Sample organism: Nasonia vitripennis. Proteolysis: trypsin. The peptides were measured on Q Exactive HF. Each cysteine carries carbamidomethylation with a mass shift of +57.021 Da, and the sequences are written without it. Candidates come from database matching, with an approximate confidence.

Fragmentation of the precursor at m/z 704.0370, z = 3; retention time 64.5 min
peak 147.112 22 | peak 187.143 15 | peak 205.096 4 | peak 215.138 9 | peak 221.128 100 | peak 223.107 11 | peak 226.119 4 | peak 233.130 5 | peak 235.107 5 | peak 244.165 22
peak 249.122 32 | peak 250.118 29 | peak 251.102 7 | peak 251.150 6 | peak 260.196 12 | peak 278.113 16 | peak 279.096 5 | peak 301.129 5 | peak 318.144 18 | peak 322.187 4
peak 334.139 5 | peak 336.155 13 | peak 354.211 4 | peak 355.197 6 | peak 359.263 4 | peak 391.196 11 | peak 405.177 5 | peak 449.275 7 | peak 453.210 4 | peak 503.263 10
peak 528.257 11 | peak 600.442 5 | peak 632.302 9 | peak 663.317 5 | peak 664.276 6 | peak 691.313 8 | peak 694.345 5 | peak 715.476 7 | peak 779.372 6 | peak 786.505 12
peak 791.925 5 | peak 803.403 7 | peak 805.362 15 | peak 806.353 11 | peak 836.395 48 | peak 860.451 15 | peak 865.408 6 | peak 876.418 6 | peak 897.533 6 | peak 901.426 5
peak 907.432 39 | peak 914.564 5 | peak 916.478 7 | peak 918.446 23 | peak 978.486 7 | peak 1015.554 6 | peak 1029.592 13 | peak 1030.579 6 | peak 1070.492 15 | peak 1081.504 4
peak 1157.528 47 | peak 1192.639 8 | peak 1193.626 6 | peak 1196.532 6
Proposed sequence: NYLHYNLYDQADKLVLK
Match confidence: 0.99
Other possibilities: -
Elemental formula: C98H148N24O28
Theoretical neutral mass: 2109.0895 Da
Matched intensity: 32%
Bonds covered: 14 of 16
From protein: PCI domain-containing protein (100114055, A0A7M7G7B9)
Location: 220-236
Residues the ladder does not order: N1-Y2, K13-L14
Peaks accounted for: 147.112 (y1) | 260.196 (y2) | 359.263 (y3) | 600.442 (y5) | 715.476 (y6) | 786.505 (y7) | 914.564 (y8) | 1029.592 (y9) | 1192.639 (y10) | 791.925 (y13^2+) | 860.451 (y14^2+) | 278.113 (b2) | 391.196 (b3) | 528.257 (b4) | 691.313 (b5) | 805.362 (b6) | 918.446 (b7) | 1081.504 (b8) | 1196.532 (b9) | 876.418 (b14^2+) | 897.533 (y8-NH3) | 449.275 (y8-NH3^2+) | 901.426 (b7-NH3) | 250.118 (a2)